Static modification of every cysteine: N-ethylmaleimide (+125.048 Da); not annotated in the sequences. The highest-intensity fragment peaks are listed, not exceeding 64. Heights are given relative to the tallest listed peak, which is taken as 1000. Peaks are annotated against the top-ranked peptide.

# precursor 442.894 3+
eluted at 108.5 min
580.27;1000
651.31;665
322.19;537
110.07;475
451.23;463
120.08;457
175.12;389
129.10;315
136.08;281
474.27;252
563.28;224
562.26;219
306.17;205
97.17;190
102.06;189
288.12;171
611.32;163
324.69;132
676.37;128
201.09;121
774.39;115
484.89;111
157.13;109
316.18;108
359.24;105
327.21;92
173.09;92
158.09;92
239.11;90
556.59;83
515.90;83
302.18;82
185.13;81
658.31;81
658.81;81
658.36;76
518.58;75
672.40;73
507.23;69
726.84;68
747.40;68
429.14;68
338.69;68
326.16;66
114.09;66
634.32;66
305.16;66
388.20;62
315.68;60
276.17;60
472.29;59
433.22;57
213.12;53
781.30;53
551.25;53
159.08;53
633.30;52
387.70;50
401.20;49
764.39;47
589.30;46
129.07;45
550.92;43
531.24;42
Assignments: 102.06 -> imm E, 120.08 -> imm F, 157.13 -> internal LA-CO, 158.09 -> y1-NH3, 159.08 -> internal TG, 173.09 -> internal AE-CO, 175.12 -> y1, 185.13 -> internal LA, 201.09 -> internal AE, 276.17 -> b2, 288.12 -> internal TGE, 305.16 -> y2-NH3, 322.19 -> y2, 326.16 -> y5^2, 338.69 -> b6^2, 401.20 -> internal TGEL, 433.22 -> y3-H2O, 451.23 -> y3, 562.26 -> y4-H2O, 563.28 -> b5, 580.27 -> y4, 633.30 -> y5-H2O, 651.31 -> y5, 658.36 -> b6-H2O, 676.37 -> b6, 747.40 -> b7, 764.39 -> y6
Peptide: FKTGELAEEFR
Posterior probability: 98%
Calculated mass: 1325.6616 Da
Intensity explained: 58%
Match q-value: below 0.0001
Neutral mass: 1325.660 Da
Order not fixed by the main ion series: F1-K2, T3-E5
Apparently also in the isolation window: VNTHCEALYHDIAR (4+), giving 359.24 -> y3, 474.27 -> y4, 611.32 -> y5, 774.39 -> y6

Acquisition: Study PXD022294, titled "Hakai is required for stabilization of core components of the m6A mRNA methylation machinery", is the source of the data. The specimen is from Drosophila melanogaster. Experimental condition: strain: S2R+; material: cells; genotype: control knockdown (lacZ dsRNA). Proteins were proteolysed with trypsin. Setup: Q Exactive Plus, HCD.